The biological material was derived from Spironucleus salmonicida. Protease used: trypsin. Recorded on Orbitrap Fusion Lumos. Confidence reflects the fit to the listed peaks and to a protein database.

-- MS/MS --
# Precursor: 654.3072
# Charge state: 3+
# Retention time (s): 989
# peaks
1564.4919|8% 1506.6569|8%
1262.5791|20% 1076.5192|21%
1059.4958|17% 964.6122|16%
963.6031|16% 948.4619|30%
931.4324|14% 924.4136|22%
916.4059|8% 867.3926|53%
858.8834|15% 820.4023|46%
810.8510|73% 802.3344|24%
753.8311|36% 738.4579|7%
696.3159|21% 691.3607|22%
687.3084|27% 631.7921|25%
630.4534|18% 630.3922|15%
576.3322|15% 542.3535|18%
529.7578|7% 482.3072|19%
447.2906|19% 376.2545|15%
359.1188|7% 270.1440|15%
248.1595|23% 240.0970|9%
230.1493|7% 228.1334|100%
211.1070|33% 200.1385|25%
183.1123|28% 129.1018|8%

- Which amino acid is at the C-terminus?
  The residue is lysine (K).

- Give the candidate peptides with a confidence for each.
    LNINDEGEQQEDEAKTK (confidence 0.99)

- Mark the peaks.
  129.1018 -> y1-H2O, 200.1385 -> a2, 211.1070 -> b2-NH3, 228.1334 -> b2, 230.1493 -> y2-H2O, 248.1595 -> y2, 359.1188 -> internal NDE, 376.2545 -> y3, 447.2906 -> y4, 529.7578 -> y9-H2O^2, 576.3322 -> y5, 631.7921 -> y11^2, 687.3084 -> y12-H2O^2, 691.3607 -> y6, 696.3159 -> y12^2, 753.8311 -> y13^2, 802.3344 -> y14-NH3^2, 810.8510 -> y14^2, 820.4023 -> y7, 858.8834 -> y15-NH3^2, 867.3926 -> y15^2, 924.4136 -> y16^2, 931.4324 -> y8-NH3, 948.4619 -> y8, 1059.4958 -> y9-NH3, 1076.5192 -> y9, 1262.5791 -> y11, 1506.6569 -> y13

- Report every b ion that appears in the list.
  b2.